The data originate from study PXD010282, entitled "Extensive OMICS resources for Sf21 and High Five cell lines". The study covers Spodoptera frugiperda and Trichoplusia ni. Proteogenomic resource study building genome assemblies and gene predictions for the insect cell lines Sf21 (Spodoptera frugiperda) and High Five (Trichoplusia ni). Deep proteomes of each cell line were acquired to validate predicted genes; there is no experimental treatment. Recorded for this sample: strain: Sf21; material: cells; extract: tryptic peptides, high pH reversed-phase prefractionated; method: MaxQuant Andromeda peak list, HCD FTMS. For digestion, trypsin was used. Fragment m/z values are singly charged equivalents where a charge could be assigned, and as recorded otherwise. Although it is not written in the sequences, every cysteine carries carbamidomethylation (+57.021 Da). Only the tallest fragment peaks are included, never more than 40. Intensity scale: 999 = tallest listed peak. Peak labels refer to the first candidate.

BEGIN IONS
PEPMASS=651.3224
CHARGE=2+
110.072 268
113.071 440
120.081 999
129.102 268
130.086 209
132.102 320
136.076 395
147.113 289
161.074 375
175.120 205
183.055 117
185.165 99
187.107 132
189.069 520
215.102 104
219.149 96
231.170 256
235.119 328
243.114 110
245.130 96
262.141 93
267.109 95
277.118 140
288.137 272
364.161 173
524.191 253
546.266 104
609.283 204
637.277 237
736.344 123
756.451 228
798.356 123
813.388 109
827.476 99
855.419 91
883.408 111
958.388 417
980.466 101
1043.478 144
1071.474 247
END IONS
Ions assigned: 132.10 = y1 +I; 231.17 = y2 +V; 189.07 = b2 +GM; 288.14 = b3 +V; 798.36 = b7; 958.39 = b8 +C; 1071.47 = b9 +I; 161.07 = a2; 1043.48 = a9; 235.12 = PH internal; 245.13 = FP internal; 267.11 = HE internal; 364.16 = PHE internal; 524.19 = PHEC internal; 637.28 = PHECI internal; 736.34 = PHECIV internal; 110.07 = imm. H; 120.08 = imm. F
Putative IDs:
1) GMVFPHECIVI (high, 99%)
Modifications: only the fixed ones
Formula: C59H92N14O15S2
Calculated mass: 1300.6308 Da
Error: -0.4 ppm
Cleavages seen: 6 of 10
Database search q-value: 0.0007
Precursor neutral mass: 1300.630 Da